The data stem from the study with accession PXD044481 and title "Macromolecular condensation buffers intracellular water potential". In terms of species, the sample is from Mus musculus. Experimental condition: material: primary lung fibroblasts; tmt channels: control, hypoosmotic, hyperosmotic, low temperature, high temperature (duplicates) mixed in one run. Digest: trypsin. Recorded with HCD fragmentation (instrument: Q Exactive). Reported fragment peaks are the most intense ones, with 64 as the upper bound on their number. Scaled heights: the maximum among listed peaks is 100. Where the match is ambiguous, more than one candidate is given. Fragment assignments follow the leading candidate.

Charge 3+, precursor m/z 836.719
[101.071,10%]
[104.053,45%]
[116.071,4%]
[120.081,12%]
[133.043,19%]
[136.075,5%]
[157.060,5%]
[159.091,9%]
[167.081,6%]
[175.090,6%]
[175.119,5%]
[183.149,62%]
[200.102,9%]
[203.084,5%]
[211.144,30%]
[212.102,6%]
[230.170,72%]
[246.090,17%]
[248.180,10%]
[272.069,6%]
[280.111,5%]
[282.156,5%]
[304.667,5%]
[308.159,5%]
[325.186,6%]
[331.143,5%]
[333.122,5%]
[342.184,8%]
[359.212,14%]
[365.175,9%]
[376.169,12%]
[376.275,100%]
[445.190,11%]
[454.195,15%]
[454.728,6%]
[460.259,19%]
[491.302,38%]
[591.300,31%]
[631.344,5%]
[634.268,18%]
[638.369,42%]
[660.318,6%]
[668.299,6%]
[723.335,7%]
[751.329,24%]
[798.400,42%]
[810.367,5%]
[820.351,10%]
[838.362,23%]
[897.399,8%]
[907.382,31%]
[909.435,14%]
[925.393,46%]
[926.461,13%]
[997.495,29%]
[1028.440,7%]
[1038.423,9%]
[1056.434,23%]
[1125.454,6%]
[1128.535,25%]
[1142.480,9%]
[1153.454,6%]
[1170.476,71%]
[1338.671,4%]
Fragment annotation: 376.28 is y_1, 491.30 is y_2, 638.37 is y_3, 798.40 is y_4, 926.46 is y_5, 997.50 is y_6, 1128.54 is y_7, 1338.67 is y_9, 359.21 is b_1, 460.26 is b_2, 591.30 is b_3, 751.33 is b_4, 838.36 is b_5, 925.39 is b_6, 1056.43 is b_7, 1170.48 is b_8, 909.44 is y_5-NH3, 454.73 is y_5-H2O(2+), 820.35 is b_5-H2O, 907.38 is b_6-H2O, 1038.42 is b_7-H2O, 1153.45 is b_8-NH3, 723.34 is a_4, 810.37 is a_5, 897.40 is a_6, 1028.44 is a_7, 1142.48 is a_8, 175.09 is internal MA-CO, 183.15 is internal PI-CO, 200.10 is internal AQ, 203.08 is internal MA, 211.14 is internal PI, 212.10 is internal NP, 246.09 is internal MN, 325.19 is internal NPI, 331.14 is internal MAQ, 333.12 is internal SMN, 342.18 is internal PIM, 101.07 is immonium Q, 104.05 is immonium M, 120.08 is immonium F, 133.04 is immonium C(cam), 230.17 is cleaved tag
Best hit: (tmt)-ETMC(cam)SSMNPIMAQC(cam)FDK(tmt)
Match confidence: very high, 99%
Alternatives: none
Modified residues: a TMT 6/10/11-plex tag on the N-terminus, carbamidomethylation on C4, carbamidomethylation on C14 and a TMT 6/10/11-plex tag on K17 | Share of listed intensity explained: 86% | Bonds covered: 15 of 16 | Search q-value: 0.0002 | Source protein: Unconventional myosin-Ic (Myo1c, Q9WTI7) | Taxon: Mus musculus | Residues whose order the peaks leave open: P9-I10